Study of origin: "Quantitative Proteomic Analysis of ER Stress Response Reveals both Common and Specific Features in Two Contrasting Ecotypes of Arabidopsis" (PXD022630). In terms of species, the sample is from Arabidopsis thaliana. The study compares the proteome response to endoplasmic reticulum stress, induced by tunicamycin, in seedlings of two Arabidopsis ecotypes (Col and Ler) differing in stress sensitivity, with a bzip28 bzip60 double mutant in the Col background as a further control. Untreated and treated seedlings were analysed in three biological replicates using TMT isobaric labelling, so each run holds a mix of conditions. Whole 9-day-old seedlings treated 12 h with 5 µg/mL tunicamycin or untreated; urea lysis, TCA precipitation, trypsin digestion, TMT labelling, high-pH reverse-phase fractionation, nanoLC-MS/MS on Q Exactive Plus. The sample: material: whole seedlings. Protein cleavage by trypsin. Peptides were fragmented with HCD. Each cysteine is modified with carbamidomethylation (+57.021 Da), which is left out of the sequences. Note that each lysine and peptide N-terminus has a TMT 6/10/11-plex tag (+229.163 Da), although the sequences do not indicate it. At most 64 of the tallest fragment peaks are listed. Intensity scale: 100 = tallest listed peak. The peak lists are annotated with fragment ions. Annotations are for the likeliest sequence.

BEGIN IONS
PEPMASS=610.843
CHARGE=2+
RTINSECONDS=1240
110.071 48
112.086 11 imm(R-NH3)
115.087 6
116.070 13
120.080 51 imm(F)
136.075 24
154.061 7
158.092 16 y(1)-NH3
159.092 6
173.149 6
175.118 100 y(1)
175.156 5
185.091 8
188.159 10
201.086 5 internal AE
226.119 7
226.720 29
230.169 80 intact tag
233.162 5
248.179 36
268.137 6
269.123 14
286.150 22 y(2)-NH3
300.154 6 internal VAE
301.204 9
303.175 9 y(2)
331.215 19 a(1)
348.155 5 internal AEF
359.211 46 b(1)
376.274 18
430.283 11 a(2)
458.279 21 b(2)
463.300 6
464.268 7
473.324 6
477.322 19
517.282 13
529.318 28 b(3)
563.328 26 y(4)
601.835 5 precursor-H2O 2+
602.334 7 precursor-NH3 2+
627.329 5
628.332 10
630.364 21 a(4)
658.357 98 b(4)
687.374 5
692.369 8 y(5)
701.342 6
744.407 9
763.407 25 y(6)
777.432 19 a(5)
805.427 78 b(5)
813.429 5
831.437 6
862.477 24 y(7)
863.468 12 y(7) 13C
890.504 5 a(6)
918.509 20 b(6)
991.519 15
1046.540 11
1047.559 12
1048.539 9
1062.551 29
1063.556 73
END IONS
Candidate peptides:
- EVAEFIQR (prob. 99%)
PTMs: only the fixed ones; Calculated monoisotopic mass: 1219.6764 Da; Explained intensity: 61%; Backbone bonds with an ion: 7 of 7; Precursor neutral mass: 1219.671 Da; Stretches of unproven order: none